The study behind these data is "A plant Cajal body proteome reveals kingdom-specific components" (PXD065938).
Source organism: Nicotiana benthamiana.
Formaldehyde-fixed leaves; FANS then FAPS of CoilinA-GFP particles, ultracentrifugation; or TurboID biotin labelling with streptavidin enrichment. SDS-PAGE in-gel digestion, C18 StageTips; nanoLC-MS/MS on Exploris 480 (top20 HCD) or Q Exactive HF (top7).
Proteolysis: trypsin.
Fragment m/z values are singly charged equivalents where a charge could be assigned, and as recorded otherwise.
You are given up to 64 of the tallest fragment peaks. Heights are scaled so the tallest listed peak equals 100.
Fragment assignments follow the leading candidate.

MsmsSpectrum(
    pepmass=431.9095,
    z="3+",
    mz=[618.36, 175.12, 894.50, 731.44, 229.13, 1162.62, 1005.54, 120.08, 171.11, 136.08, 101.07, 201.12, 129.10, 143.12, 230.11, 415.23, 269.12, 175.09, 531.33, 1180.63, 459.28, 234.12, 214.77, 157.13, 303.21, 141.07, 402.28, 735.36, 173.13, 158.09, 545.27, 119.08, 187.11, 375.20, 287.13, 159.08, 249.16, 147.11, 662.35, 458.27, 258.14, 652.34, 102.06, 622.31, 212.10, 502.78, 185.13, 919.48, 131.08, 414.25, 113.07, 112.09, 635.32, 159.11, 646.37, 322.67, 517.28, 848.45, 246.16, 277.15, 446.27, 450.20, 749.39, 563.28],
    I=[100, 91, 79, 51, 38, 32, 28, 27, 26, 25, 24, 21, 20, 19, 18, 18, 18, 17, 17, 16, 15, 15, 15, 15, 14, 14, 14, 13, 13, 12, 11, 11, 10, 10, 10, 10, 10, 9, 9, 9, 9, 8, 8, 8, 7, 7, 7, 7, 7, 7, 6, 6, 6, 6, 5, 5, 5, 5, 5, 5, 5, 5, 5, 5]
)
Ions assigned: 175.12 -> y1 +R; 303.21 -> y2 +K; 402.28 -> y3 +V; 531.33 -> y4 +E; 618.36 -> y5 +S; 731.44 -> y6 +L; 894.50 -> y7 +Y; 1180.63 -> y10 +GTQ; 171.11 -> b2 +LG; 563.28 -> b5 +TQY; 158.09 -> y1-17; 1005.54 -> y8-17; 502.78 -> y8-18^2; 1162.62 -> y10-18; 545.27 -> b5-18; 143.12 -> a2; 131.08 -> int. GT-28; 141.07 -> int. GT-18; 159.08 -> int. GT; 173.13 -> int. LS-28; 201.12 -> int. LS; 212.10 -> int. TQ-18; 230.11 -> int. TQ; 249.16 -> int. YL-28; 269.12 -> int. GTQ-18; 277.15 -> int. YL; 287.13 -> int. GTQ; 450.20 -> int. GTQY; 101.07 -> imm. Q; 102.06 -> imm. E; 112.09 -> imm. R-17; 136.08 -> imm. Y
Suggested sequence: LGTQYLSEVKR
How sure: 0.99
Molecular formula: C57H96N16O18 | Calculated monoisotopic mass: 1292.7089 Da | Precursor error: -1.7 ppm | Cleavages seen: 9 of 10 | Residues whose order the peaks leave open: T3-Q4